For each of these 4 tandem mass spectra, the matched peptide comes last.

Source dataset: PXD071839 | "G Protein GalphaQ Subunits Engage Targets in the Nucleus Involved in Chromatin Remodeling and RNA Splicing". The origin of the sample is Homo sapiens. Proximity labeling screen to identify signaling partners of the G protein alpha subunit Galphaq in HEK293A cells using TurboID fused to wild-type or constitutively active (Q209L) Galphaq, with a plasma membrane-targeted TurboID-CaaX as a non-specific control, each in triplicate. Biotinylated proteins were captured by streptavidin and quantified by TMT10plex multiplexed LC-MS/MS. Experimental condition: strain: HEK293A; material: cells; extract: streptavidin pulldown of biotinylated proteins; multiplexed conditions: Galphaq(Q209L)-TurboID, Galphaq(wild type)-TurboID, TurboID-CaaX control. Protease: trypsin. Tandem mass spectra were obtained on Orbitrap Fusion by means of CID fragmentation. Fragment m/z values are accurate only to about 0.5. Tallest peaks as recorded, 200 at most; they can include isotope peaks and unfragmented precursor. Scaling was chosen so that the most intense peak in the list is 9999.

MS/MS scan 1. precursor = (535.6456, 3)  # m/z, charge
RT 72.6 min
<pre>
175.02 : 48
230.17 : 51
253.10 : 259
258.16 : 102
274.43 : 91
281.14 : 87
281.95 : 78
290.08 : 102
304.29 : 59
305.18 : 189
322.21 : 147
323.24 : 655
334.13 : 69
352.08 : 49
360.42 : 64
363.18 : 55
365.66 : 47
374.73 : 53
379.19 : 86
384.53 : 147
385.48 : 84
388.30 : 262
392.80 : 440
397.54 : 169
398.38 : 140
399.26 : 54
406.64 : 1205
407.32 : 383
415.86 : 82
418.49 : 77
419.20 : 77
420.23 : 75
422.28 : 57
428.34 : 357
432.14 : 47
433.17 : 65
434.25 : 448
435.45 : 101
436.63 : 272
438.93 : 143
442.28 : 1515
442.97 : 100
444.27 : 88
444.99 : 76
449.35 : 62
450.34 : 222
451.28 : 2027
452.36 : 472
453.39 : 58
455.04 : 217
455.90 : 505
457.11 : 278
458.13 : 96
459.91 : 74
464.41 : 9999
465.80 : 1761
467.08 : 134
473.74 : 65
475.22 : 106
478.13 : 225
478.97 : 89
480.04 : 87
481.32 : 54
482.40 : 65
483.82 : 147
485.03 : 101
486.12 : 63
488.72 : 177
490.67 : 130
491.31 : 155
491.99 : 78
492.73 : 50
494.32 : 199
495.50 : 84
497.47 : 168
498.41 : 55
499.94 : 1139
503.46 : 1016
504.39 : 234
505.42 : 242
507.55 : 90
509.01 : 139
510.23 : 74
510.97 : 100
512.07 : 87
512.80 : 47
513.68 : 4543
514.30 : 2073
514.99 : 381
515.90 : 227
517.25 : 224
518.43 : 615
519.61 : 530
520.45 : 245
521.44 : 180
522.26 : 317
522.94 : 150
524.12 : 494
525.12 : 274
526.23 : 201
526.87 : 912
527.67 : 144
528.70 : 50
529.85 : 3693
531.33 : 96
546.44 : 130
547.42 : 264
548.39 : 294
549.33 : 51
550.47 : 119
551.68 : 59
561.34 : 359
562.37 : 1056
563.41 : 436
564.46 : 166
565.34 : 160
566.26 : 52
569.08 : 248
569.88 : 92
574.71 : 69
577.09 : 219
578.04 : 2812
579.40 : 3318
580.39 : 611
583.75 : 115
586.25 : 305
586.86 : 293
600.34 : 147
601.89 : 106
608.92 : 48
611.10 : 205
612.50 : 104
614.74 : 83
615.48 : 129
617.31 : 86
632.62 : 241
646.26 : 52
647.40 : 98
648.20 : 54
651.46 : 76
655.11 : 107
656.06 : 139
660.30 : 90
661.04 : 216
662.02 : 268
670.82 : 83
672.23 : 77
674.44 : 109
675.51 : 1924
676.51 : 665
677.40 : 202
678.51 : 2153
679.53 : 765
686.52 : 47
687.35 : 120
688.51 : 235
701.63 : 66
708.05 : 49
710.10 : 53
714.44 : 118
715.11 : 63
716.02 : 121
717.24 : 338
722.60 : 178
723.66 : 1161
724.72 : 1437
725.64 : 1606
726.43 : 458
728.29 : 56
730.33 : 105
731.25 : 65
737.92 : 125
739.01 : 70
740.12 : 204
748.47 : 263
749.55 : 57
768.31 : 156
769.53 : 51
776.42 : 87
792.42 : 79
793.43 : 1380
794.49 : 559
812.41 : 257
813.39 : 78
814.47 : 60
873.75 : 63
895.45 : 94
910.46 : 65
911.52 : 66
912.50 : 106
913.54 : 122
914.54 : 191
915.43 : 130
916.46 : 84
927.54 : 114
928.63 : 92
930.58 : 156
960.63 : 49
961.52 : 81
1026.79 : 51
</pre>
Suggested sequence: (+304.21)-ELQHDVQK(+304.21)
How sure: high
Protein match: Nesprin-2 (SYNE2, Q8WXH0)
Order not fixed by the main ion series: none
Ions assigned: 406.64 (b4^2), 434.25 (b1), 451.28 (y1), 452.36 (y1 M+1), 464.41 (b5^2), 465.80 (y5^2), 513.68 (b6^2), 547.42 (b2), 562.37 (y2-NH3), 563.41 (y2-NH3 M+1), 578.04 (b7^2), 579.40 (y2), 580.39 (y2 M+1), 675.51 (b3), 676.51 (b3 M+1), 678.51 (y3), 679.53 (y3 M+1), 793.43 (y4), 812.41 (b4), 813.39 (b4 M+1)

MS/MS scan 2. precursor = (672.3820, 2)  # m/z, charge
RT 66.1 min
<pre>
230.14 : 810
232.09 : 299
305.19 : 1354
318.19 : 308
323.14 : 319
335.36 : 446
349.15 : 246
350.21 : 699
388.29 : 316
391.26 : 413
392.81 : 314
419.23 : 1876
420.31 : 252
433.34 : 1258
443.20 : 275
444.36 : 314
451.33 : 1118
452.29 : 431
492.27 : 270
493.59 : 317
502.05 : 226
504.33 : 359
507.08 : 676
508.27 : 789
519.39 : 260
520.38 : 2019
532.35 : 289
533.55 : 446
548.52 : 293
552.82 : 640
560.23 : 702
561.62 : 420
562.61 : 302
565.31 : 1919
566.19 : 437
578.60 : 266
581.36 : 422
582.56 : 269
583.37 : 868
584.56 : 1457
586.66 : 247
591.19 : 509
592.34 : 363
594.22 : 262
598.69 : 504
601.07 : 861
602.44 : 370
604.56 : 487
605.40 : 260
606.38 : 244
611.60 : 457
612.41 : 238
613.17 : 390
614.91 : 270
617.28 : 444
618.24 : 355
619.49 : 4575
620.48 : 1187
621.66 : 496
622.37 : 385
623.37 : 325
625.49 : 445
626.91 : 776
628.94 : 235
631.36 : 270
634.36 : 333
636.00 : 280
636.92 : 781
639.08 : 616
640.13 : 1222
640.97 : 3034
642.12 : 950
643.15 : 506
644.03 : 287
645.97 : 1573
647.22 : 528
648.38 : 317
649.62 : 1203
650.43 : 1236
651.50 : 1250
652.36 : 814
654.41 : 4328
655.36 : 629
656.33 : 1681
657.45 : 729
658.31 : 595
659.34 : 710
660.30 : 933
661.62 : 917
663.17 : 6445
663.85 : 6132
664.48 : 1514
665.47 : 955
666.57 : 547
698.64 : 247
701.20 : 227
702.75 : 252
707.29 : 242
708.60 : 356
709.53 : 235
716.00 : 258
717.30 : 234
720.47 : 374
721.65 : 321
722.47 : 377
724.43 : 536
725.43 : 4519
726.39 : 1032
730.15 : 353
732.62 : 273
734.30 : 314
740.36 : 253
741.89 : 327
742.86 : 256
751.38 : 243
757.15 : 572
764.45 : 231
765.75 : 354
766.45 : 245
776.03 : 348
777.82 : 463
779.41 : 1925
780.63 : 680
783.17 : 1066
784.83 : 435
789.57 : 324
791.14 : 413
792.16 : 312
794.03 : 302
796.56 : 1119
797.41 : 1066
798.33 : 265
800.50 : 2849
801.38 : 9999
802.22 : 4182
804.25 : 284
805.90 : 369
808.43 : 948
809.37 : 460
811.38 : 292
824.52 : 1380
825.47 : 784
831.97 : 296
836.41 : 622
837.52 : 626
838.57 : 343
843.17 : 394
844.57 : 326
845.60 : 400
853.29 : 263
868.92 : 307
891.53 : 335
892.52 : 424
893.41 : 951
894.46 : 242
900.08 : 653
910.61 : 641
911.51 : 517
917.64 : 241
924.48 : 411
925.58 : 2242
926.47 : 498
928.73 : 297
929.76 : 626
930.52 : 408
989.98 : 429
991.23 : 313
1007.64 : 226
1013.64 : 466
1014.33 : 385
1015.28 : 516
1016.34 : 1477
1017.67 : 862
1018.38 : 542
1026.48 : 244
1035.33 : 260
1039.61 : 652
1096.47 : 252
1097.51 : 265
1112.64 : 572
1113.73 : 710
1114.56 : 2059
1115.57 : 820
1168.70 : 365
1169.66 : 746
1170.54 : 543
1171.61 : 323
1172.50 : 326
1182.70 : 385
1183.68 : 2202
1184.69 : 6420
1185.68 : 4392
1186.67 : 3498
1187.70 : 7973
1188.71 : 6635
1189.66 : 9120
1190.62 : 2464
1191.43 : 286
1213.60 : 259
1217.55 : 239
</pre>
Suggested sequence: (+304.21)-NTVC(+57.02)GGK(+304.21)
How sure: high
Protein match: Autophagy-related protein 2 homolog B (ATG2B, Q96BY7)
Order not fixed by the main ion series: none
Ions assigned: 391.26 (a1), 419.23 (b1), 420.31 (b1 M+1), 433.34 (y1-H2O), 451.33 (y1), 452.29 (y1 M+1), 520.38 (b2), 565.31 (y3), 566.19 (y3 M+1), 602.44 (b3-NH3), 619.49 (b3), 620.48 (b3 M+1), 663.17 (prec-H2O^2), 725.43 (y4), 726.39 (y4 M+1), 779.41 (b4), 808.43 (a5), 824.52 (y5), 825.47 (y5 M+1), 836.41 (b5), 893.41 (b6), 894.46 (b6 M+1), 925.58 (y6), 926.47 (y6 M+1)

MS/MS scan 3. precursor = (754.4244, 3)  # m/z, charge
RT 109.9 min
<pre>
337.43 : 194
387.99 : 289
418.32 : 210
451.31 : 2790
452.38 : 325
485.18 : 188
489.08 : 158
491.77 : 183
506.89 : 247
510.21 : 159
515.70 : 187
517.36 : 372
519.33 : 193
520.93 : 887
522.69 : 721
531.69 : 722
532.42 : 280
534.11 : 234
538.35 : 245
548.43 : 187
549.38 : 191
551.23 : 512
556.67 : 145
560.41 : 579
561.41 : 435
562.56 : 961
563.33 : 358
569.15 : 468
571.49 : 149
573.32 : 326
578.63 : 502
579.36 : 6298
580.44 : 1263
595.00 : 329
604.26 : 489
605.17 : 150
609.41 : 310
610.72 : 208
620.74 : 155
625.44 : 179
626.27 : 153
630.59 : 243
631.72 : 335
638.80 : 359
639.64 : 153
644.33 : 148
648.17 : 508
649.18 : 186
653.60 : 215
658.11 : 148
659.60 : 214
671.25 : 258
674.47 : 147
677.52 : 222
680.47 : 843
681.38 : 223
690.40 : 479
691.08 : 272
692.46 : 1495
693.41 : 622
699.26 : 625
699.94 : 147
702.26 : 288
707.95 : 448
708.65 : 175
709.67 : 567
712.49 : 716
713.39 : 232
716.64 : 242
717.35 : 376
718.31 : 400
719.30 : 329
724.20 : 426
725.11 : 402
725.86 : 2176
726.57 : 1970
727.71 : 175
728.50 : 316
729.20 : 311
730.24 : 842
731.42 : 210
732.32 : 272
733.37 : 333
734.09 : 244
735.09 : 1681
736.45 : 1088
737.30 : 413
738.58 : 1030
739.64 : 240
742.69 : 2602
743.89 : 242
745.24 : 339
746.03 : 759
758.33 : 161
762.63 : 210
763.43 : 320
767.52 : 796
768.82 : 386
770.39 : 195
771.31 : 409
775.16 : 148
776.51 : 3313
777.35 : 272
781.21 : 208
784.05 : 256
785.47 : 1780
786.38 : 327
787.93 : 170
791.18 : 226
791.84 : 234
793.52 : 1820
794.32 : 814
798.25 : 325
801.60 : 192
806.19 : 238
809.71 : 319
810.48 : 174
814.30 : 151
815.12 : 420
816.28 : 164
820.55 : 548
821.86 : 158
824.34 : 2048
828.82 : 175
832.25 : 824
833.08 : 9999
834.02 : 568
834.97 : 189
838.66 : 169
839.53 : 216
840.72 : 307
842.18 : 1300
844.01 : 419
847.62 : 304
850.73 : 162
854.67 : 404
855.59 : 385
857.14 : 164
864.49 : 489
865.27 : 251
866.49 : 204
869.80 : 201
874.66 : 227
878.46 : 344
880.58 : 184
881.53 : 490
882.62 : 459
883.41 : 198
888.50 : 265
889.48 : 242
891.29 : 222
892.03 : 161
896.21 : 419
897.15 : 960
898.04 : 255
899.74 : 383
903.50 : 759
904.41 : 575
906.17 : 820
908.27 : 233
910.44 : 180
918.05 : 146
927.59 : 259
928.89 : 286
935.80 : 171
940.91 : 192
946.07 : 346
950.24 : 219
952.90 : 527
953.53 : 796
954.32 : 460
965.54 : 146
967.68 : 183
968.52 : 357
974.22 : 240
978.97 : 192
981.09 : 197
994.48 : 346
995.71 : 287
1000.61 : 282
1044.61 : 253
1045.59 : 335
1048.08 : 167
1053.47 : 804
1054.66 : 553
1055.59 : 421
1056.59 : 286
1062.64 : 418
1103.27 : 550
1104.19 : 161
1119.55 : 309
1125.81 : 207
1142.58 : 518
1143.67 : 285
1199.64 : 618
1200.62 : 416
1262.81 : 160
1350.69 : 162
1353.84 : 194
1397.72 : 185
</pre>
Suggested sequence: (+304.21)-LVYSNSSSGPTATLQK(+304.21)
How sure: high
Protein match: Tubulin polyglutamylase TTLL5 (TTLL5, Q6EMB2)
Order not fixed by the main ion series: P10-A12
Ions assigned: 418.32 (b1), 451.31 (y1), 452.38 (y1 M+1), 517.36 (b2), 579.36 (y2), 580.44 (y2 M+1), 680.47 (b3), 681.38 (b3 M+1), 692.46 (y3), 693.41 (y3 M+1), 725.86 (b12-H2O^2), 735.09 (b12^2), 767.52 (b4), 776.51 (b13-H2O^2 or y4-NH3), 785.47 (b13^2), 793.52 (y4), 833.08 (b14-H2O^2), 842.18 (b14^2), 881.53 (b5), 897.15 (b15-H2O^2), 906.17 (b15^2), 968.52 (b6), 1062.64 (y7), 1142.58 (b8), 1143.67 (b8 M+1), 1199.64 (b9), 1200.62 (b9 M+1)

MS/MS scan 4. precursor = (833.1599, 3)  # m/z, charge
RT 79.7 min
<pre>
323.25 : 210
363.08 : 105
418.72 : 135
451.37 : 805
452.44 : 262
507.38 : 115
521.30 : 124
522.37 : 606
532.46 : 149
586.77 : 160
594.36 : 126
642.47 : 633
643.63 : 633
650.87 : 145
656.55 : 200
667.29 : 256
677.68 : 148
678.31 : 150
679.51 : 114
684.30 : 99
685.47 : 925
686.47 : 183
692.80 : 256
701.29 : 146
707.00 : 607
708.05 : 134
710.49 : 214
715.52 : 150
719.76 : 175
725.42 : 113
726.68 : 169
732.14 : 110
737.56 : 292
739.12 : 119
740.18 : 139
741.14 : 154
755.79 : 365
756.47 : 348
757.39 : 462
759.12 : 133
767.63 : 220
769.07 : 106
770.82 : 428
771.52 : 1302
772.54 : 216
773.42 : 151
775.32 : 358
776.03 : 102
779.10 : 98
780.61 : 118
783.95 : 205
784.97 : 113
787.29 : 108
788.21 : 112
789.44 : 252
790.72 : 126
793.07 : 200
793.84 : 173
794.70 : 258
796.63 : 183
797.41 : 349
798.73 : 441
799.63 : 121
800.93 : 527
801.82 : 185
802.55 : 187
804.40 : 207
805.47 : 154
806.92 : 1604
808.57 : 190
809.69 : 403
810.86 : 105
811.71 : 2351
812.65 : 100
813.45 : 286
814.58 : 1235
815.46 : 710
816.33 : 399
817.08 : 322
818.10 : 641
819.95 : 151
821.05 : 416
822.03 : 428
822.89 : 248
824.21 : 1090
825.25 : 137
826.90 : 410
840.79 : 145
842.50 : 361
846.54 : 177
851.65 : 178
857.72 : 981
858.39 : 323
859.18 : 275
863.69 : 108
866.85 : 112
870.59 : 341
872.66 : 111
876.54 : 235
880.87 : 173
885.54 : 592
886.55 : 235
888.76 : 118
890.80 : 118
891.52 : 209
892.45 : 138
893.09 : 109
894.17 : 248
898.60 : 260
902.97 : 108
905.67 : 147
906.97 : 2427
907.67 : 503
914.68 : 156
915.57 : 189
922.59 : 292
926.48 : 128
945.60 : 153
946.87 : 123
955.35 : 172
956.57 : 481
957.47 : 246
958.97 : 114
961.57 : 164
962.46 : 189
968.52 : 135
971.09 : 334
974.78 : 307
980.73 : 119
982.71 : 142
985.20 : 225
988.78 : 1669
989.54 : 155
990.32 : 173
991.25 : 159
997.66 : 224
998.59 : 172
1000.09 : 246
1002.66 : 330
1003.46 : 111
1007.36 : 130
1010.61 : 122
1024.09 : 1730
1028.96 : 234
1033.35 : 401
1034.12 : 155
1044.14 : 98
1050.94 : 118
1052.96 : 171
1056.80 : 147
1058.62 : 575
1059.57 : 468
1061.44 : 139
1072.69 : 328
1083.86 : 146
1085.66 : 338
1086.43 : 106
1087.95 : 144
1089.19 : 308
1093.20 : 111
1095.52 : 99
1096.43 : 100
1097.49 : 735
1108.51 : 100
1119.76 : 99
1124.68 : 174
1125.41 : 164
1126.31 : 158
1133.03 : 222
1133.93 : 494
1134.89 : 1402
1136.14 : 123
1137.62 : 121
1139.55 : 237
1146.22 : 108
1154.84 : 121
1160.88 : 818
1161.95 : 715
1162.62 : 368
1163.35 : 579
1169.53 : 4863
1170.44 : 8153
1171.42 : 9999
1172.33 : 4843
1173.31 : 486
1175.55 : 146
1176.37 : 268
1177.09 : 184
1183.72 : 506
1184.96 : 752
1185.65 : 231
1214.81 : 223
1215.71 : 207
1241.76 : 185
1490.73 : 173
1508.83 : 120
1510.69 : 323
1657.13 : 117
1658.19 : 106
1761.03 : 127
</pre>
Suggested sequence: (+304.21)-K(+304.21)NK(+304.21)EEAAEYAK(+304.21)
How sure: high
Protein match: Small ribosomal subunit protein eS6 (RPS6, P62753)
Order not fixed by the main ion series: none
Ions assigned: 451.37 (y1), 452.44 (y1 M+1), 522.37 (y2), 685.47 (y3), 686.47 (y3 M+1), 737.56 (b1), 771.52 (b5^2), 806.92 (b6^2), 814.58 (y4), 815.46 (y4 M+1), 824.21 (y9^2), 885.54 (y5), 886.55 (y5 M+1), 906.97 (b8^2), 956.57 (y6), 957.47 (y6 M+1), 988.78 (b9^2), 1024.09 (b10^2), 1085.66 (y7), 1214.81 (y8), 1215.71 (y8 M+1)